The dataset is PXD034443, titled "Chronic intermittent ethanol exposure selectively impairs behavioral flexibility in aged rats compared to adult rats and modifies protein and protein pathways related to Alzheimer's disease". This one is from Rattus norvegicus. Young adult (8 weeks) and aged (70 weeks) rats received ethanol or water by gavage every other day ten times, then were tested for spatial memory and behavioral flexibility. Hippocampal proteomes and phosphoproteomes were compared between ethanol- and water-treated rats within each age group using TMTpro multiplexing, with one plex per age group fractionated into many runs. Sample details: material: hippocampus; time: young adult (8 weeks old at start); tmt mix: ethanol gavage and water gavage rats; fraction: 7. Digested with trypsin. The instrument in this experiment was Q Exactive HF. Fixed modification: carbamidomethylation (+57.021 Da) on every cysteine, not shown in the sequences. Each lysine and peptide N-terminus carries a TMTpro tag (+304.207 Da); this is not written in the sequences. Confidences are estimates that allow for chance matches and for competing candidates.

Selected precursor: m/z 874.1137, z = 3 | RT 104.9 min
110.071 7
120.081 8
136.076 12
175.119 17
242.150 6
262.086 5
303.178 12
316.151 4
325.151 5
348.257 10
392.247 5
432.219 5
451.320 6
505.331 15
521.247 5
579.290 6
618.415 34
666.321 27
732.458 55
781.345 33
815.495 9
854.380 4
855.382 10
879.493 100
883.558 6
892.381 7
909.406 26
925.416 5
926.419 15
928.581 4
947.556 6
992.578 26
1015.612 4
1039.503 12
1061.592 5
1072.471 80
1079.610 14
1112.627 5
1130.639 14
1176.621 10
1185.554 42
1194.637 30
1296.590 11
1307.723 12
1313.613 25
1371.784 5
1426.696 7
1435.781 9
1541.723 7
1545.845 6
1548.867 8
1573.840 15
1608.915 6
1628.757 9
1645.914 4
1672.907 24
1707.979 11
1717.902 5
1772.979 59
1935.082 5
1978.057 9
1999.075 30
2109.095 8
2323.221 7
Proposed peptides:
- SLLNM[Oxidation]LSDLQIYQDSFEQR 99%
Mods: oxidation on M5
Matched intensity: 73%
Bond coverage: 18 of 18
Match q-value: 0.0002
Neutral mass: 2619.319 Da
Order not fixed by the main ion series: none
Ions assigned:
immonium F: 120.08
immonium Y: 136.08
y1: 175.12
int. LQ: 242.15
int. NM[Oxidation]: 262.09
y2: 303.18
int. LSD: 316.15
y5-NH3 2+: 325.15
b1: 392.25
y3: 432.22
b2: 505.33
y4: 579.29
b3: 618.42
y5: 666.32
b4: 732.46
y6: 781.35
b5-CH4SO: 815.50
b5: 879.49
y7-NH3: 892.38
y7: 909.41
b6-CH4SO: 928.58
b6: 992.58
b7-CH4SO: 1015.61
b7-H2O: 1061.59
y8: 1072.47
b7: 1079.61
b8-CH4SO: 1130.64
b8-H2O: 1176.62
y9: 1185.55
b8: 1194.64
y10-NH3: 1296.59
b9: 1307.72
y10: 1313.61
b10-CH4SO: 1371.78
y11: 1426.70
b10: 1435.78
y12: 1541.72
b11: 1548.87
y13: 1628.76
b15-CH4SO: 1978.06